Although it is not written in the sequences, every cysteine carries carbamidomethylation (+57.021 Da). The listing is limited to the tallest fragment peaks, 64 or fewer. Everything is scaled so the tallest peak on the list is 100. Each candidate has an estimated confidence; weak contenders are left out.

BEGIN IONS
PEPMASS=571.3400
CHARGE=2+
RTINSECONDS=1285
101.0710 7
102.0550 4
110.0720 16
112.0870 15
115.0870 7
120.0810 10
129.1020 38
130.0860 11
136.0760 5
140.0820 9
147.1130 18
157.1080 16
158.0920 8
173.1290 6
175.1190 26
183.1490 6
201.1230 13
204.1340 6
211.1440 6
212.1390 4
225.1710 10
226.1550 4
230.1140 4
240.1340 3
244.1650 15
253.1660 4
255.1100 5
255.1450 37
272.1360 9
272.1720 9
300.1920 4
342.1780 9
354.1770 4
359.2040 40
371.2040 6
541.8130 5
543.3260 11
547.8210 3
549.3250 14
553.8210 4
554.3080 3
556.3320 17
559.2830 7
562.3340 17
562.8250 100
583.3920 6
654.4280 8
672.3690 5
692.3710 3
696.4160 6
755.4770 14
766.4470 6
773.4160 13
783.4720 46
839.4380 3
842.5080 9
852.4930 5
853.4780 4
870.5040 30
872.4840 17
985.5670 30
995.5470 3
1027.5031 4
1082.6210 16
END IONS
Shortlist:
1. RLVTLAESPR (confidence 0.99)
Molecular formula: C49H88N16O15
Precursor error: +3.4 ppm
Explained intensity: 63%
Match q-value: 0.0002
Measured neutral mass: 1140.665 Da
Order not shown by the fragments: none
Fragment ions:
- E immonium, 102.0550
- R-NH3 immonium, 112.0870
- y1-H2O, 157.1080
- y1-NH3, 158.0920
- internal VT-CO, 173.1290
- y1, 175.1190
- internal VT, 201.1230
- b2-NH3, 253.1660
- y2-NH3, 255.1450
- y2, 272.1720
- y3-NH3, 342.1780
- y3, 359.2040
- y5, 559.2830
- prec-H2O 2+, 562.3340
- prec-NH3 2+, 562.8250
- b5, 583.3920
- b6, 654.4280
- y6, 672.3690
- a7, 755.4770
- b7-NH3, 766.4470
- y7, 773.4160
- b7, 783.4720
- a8, 842.5080
- b8-H2O, 852.4930
- b8-NH3, 853.4780
- b8, 870.5040
- y8, 872.4840
- y9, 985.5670

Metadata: Digestion was done with trypsin. Acquisition was done on Q Exactive HF-X.